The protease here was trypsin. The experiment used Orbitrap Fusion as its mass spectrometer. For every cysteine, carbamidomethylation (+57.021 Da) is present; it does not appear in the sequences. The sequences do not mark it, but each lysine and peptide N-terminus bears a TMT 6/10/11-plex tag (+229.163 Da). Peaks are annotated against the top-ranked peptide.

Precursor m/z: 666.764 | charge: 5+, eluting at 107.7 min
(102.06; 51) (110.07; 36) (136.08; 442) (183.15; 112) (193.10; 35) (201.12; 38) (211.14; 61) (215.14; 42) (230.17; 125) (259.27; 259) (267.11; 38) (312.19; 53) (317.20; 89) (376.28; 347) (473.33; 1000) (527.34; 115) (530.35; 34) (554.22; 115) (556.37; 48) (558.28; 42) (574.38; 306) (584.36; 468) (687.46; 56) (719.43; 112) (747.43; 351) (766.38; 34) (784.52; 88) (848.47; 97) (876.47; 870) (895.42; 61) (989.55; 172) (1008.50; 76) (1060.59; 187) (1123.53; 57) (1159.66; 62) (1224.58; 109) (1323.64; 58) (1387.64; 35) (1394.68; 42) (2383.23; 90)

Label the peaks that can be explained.
376.28 -> y1, 473.33 -> y2, 574.38 -> y3, 687.46 -> y4, 784.52 -> y5, 317.20 -> b1, 527.34 -> b3, 584.36 -> b4, 747.43 -> b5, 876.47 -> b6, 989.55 -> b7, 1060.59 -> b8, 1159.66 -> b9, 2383.23 -> b20, 556.37 -> y3-H2O, 719.43 -> a5, 848.47 -> a6, 183.15 -> internal PL-CO, 201.12 -> internal VT, 211.14 -> internal PL, 215.14 -> internal IT, 267.11 -> internal HE, 312.19 -> internal PIT, 102.06 -> imm E, 110.07 -> imm H, 136.08 -> imm Y, 230.17 -> tag ion

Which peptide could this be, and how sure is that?
SPLGYELAVTDIEVIHEATDYPITPK - 0.99

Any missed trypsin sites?
There are none.